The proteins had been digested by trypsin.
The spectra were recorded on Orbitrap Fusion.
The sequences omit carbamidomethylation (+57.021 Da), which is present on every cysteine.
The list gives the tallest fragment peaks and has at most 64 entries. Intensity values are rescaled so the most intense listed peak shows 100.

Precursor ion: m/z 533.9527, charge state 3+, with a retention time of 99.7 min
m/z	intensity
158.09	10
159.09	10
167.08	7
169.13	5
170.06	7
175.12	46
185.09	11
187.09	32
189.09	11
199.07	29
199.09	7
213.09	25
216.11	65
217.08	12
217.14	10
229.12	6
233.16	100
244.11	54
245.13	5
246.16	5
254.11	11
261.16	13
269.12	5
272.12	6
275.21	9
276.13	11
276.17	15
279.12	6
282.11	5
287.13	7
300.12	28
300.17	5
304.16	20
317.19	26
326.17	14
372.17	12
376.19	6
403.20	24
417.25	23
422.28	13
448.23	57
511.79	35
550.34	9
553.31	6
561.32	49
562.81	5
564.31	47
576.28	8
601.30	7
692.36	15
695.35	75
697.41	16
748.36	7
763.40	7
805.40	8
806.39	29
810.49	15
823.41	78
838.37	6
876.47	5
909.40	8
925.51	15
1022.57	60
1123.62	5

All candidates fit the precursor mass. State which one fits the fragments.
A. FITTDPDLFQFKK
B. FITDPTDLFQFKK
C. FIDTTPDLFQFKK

C

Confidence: firm
Identified fragments: 233.16 a2 | 261.16 b2 | 275.21 y2 | 326.17 internal-PDL | 376.19 b3 | 422.28 y3 | 511.79 y8^2 | 550.34 y4 | 553.31 y9-H2O^2 | 601.30 internal-PDLFQ | 697.41 y5 | 748.36 internal-PDLFQF | 810.49 y6 | 925.51 y7 | 1022.57 y8 | 1123.62 y9
Likely co-fragmented peptide: FKNADFDAMLMAAR [z=3] - 175.12 y1 | 246.16 y2 | 276.17 b2 | 317.19 y3 | 448.23 y4 | 561.32 y5 | 576.28 b5 | 692.36 y6 | 763.40 y7 | 838.37 b7 | 909.40 b8